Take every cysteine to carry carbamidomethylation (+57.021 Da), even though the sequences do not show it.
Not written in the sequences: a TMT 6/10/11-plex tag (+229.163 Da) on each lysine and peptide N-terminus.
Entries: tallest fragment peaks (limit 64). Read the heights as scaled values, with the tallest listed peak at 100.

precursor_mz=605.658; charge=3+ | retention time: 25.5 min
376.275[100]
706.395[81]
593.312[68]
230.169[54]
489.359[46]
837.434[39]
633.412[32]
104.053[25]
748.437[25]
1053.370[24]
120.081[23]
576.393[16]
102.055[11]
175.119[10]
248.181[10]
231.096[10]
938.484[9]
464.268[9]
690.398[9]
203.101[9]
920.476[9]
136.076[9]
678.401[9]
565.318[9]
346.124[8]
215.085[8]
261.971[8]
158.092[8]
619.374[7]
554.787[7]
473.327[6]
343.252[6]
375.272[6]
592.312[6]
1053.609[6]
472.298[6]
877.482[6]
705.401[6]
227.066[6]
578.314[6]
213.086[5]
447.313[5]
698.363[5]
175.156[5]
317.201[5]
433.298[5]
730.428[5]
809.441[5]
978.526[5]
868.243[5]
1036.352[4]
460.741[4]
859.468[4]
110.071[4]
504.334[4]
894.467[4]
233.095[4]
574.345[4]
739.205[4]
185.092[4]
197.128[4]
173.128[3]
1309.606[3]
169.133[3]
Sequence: SFELMTEDGSLK
Confidence: very high
Molecular formula: C74[13C]8H133N15[15N]2O26S
Theoretical neutral mass: 1813.9537 Da
Matched intensity: 75%
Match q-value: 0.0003
Observed mass: 1813.952 Da
Residues the ladder does not order: none
What each peak is:
376.275[100] (y1)
706.395[81] (b4)
593.312[68] (b3)
230.169[54] (intact tag)
489.359[46] (y2)
837.434[39] (b5)
633.412[32] (y4)
104.053[25] (imm(M))
748.437[25] (y5)
1053.370[24] (?)
120.081[23] (imm(F))
576.393[16] (y3)
102.055[11] (imm(E))
175.119[10] (?)
248.181[10] (?)
231.096[10] (internal TE)
938.484[9] (b6)
464.268[9] (b2)
690.398[9] (?)
203.101[9] (internal TE-CO)
920.476[9] (b6-H2O)
136.076[9] (?)
678.401[9] (a4)
565.318[9] (a3)
346.124[8] (internal TED)
215.085[8] (internal MT-H2O)
261.971[8] (?)
158.092[8] (?)
619.374[7] (?)
554.787[7] (?)
473.327[6] (?)
343.252[6] (?)
375.272[6] (?)
592.312[6] (?)
1053.609[6] (?)
472.298[6] (?)
877.482[6] (y6)
705.401[6] (?)
227.066[6] (?)
578.314[6] (?)
213.086[5] (internal TE-H2O)
447.313[5] (?)
698.363[5] (?)
175.156[5] (?)
317.201[5] (b1)
433.298[5] (?)
730.428[5] (y5-H2O)
809.441[5] (a5)
978.526[5] (y7)
868.243[5] (?)
1036.352[4] (?)
460.741[4] (?)
859.468[4] (y6-H2O)
110.071[4] (?)
504.334[4] (?)
894.467[4] (?)
233.095[4] (internal MT)
574.345[4] (?)
739.205[4] (?)
185.092[4] (?)
197.128[4] (?)
173.128[3] (?)
1309.606[3] (?)
169.133[3] (?)

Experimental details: The biological material was derived from Qipengyuania flava. The study asks how the cold-seep bacterium Erythrobacter flavus 21-3, which lacks the Sox complex, oxidises thiosulfate and makes zero-valent sulfur. TMT proteomics compared cells grown in 2216E medium with or without 40 mM thiosulfate, harvested at 18 h and 36 h, in three biological replicates. Candidate genes were then tested with knockout mutants. Conditions of this sample: strain: 21-3; genome: CP032228; material: cells; genotype: wild type; medium: 2216E marine broth in artificial seawater. Digestion protease: trypsin. For these measurements the instrument was Q Exactive Plus and fragmentation was done by HCD.